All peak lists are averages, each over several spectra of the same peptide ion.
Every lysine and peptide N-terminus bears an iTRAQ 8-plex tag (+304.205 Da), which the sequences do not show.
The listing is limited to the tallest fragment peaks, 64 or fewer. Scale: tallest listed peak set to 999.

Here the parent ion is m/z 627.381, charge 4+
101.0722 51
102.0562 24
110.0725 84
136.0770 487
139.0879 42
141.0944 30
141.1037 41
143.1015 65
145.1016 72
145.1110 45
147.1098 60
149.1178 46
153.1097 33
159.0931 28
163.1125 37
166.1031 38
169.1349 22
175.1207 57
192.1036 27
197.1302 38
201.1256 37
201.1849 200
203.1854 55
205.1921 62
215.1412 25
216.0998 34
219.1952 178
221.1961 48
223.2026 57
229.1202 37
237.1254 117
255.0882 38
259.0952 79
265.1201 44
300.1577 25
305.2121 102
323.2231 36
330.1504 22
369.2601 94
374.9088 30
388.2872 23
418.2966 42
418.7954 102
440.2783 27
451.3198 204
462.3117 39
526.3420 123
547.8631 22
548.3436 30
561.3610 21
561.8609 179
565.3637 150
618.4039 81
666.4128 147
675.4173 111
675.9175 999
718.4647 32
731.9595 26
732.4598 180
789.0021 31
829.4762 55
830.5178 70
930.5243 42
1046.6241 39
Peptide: KVSQALDILTYTNK (99%)
PTMs: only the fixed ones; Formula: C92[13C]21H192N27[15N]3O32; Intensity explained: 64%; Protein's organism: Escherichia coli; Residues whose order the peaks leave open: none
Interpreted peaks: b7^2+ 675.9175, immonium Y 136.0770, y1 451.3198, b8^2+ 732.4598, b5^2+ 561.8609, y2 565.3637, y3 666.4128, b4^2+ 526.3420, int TY-28 237.1254, intact tag 305.2121, b2^2+ 418.7954, b1^2+ 369.2601, b6^2+ 618.4039, b10-18^2+ 830.5178, y4 829.4762, immonium Q 101.0722, int TY 265.1201, y5 930.5243, b3^2+ 462.3117, int LT-18 197.1302, int LD 229.1202, int LD-28 201.1256, int SQ 216.0998, b9^2+ 789.0021, int ALD 300.1577, int LT 215.1412

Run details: This one is from Escherichia coli. Note that fragmentation was by HCD.